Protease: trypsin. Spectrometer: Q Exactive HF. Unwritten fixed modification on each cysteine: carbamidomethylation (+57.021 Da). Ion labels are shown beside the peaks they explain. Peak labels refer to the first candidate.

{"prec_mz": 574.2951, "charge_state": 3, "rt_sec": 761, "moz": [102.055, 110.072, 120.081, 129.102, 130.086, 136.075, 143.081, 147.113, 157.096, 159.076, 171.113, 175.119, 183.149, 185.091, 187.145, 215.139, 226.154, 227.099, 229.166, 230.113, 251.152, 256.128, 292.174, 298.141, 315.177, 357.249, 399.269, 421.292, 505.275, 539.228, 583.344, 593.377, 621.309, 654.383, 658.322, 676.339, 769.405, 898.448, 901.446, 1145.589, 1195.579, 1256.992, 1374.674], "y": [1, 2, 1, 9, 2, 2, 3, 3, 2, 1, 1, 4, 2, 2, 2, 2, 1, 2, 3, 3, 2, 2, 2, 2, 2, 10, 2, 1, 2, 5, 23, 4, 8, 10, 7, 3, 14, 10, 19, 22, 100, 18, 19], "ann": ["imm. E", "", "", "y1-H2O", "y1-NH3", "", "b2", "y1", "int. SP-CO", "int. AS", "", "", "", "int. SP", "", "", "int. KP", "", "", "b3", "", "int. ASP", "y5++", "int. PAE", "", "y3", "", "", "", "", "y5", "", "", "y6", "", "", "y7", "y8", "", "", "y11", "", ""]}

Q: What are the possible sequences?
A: {"AASPAKPAEEDAPEPIK": "high, 99%"}

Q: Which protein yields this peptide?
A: Signal peptidase complex subunit 2 (CHLRE_12g524200v5, A0A2K3D4B9), residues 11 to 27.

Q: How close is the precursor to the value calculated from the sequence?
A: Taking 574.2966 as the calculated m/z, the error equals -2.6 ppm.